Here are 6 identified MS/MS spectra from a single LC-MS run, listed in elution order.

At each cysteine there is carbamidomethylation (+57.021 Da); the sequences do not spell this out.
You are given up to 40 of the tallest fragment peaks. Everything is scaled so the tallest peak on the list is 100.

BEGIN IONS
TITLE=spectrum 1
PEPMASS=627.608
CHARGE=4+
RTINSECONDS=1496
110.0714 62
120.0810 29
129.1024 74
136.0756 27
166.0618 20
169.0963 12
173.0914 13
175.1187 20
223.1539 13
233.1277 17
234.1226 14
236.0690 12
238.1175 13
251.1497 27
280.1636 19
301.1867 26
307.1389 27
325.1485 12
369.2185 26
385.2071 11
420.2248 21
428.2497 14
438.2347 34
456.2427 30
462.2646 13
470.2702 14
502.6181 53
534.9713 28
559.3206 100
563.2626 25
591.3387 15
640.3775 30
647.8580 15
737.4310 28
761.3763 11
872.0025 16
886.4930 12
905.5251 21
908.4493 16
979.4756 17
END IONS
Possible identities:
1. ARRPPPQPSRPAPPPPAPPSALPR (prob. 0.90)
What each peak is: 502.62 b14³⁺, 640.38 y6, 737.43 y7, 534.97 b15³⁺, 369.22 y7²⁺, 905.53 y9, 420.22 internal-PPPQ, 175.12 y1, 647.86 b12-NH3²⁺, 470.27 b13³⁺

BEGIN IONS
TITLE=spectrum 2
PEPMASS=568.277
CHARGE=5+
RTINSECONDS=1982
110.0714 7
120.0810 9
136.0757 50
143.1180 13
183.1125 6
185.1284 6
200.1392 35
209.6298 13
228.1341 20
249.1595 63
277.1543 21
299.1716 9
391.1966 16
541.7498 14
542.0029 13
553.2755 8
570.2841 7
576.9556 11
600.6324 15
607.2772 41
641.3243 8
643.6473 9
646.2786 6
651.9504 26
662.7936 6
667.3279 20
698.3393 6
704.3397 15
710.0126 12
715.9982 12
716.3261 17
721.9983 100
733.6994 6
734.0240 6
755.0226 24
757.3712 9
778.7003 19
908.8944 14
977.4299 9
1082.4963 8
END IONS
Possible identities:
1. YLNLAVPIHSCEVQPTHCGQDSRR (prob. 0.90)
What each peak is: 722.00 y18³⁺, 249.16 a2, 136.08 immonium Y, 607.28 y10²⁺, 200.14 internal-LN-CO, 651.95 y16³⁺, 755.02 y19³⁺, 277.15 b2, 228.13 internal-LN, 778.70 y20³⁺, 391.20 b3, 908.89 y15²⁺, 209.63 y3²⁺, 977.43 y16²⁺, 299.17 internal-NLA, 1082.50 y18²⁺, 110.07 immonium H, 662.79 y11-NH3²⁺, 185.13 internal-LA

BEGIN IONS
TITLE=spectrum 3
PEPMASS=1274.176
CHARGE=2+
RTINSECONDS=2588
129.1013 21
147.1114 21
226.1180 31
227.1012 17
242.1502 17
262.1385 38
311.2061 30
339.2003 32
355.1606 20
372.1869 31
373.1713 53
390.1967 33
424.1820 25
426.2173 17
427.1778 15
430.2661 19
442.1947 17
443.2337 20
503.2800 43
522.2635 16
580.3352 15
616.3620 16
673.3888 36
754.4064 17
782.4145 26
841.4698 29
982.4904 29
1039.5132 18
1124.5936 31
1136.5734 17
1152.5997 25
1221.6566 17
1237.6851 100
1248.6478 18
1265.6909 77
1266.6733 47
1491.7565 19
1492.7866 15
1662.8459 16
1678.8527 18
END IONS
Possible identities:
1. QASRLPEAEGLLPEQSPAGLLQDK (prob. 0.99)
What each peak is: 1237.69 a12, 1265.69 b12, 373.17 y3-NH3, 503.28 y4, 262.14 y2, 673.39 y6, 390.20 y3, 339.20 internal-PAGL, 372.19 y3-H2O, 1124.59 a11, 226.12 internal-PAG, 982.49 b9, 841.47 y8, 782.41 b7, 1152.60 b11, 129.10 y1-H2O, 147.11 y1, 443.23 b4, 355.16 internal-PEQ, 1491.76 b14, 1039.51 b10, 1248.65 b12-NH3, 242.15 internal-LQ, 227.10 internal-PE, 442.19 internal-PEQS, 616.36 y5, 427.18 internal-PEAE

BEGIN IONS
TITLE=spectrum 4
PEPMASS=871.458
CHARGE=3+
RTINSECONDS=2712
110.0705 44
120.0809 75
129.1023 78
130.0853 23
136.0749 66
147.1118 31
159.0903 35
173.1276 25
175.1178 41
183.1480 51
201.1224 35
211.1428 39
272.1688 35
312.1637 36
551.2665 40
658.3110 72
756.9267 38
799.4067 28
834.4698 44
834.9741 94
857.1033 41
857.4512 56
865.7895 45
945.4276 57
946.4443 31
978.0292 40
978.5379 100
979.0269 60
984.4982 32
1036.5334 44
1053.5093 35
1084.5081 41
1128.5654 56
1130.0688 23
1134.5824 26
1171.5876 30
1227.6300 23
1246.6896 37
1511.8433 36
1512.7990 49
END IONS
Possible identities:
1. VTRGEDTADRPPAPIYQVLGFGPR (prob. 0.90)
What each peak is: 120.08 immonium F, 658.31 b6, 136.07 immonium Y, 945.43 b9, 1128.57 y21²⁺, 183.15 internal-PI-CO, 865.79 precursor-NH3³⁺, 834.47 y15²⁺, 175.12 y1, 1084.51 b10-NH3, 551.27 b10²⁺, 978.03 y18²⁺, 211.14 internal-PI, 1246.69 y11, 312.16 y3-NH3, 1511.84 y14, 201.12 b2, 272.17 y2, 173.13 a2

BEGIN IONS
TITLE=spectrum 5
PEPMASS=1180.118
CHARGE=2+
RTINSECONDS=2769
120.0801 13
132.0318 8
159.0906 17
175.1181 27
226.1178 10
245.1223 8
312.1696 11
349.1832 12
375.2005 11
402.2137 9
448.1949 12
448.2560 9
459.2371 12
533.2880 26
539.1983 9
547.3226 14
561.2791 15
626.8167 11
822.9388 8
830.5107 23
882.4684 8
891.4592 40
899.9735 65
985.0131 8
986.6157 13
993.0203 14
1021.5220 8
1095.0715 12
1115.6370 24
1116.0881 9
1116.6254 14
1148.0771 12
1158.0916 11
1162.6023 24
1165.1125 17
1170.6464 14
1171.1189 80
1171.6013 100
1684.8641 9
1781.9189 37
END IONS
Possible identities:
1. LGFGWPGGGGSAAEERAVLVVSSR (prob. 0.99)
What each peak is: 1171.60 precursor-NH3²⁺, 1171.12 precursor-H2O²⁺, 899.97 y19²⁺, 891.46 y19-NH3²⁺, 1781.92 y19-NH3, 175.12 y1, 533.29 a5, 1115.64 y10, 830.51 y8, 159.09 immonium W, 561.28 b5, 547.32 y5, 993.02 y20²⁺, 120.08 immonium F, 986.62 y9, 1095.07 y22²⁺, 349.18 y3, 448.19 internal-GFGW, 375.20 b4, 448.26 y4, 1684.86 y18-NH3, 1021.52 y21²⁺, 822.94 y17²⁺, 245.12 y2-NH3

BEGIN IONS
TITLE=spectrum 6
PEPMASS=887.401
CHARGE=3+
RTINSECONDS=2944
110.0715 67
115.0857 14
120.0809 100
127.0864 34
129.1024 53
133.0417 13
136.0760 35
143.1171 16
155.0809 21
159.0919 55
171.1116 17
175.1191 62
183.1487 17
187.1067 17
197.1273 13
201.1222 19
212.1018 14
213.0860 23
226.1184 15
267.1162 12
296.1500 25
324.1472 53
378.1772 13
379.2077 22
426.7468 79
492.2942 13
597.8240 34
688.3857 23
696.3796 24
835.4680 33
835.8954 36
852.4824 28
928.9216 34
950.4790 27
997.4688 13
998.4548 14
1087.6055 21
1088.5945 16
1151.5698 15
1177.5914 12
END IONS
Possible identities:
1. GPGGPDWHWGGCSDNIDFGRLFGR (prob. 0.90)
What each peak is: 120.08 immonium F, 426.75 y7²⁺, 110.07 immonium H, 175.12 y1, 159.09 immonium W, 324.15 internal-WH, 835.90 y15²⁺, 597.82 y10²⁺, 928.92 y16²⁺, 127.09 a2, 835.47 y7-NH3, 852.48 y7, 950.48 y8-NH3, 296.15 internal-WH-CO, 688.39 y6-NH3, 213.09 internal-PD, 379.21 y3, 155.08 b2, 212.10 b3, 133.04 immonium C(cam), 997.47 y17²⁺, 492.29 y4, 1177.59 y10-NH3

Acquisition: Recorded for this sample: run type: standard. Fragmentation technique: HCD. Source: synthetic peptides.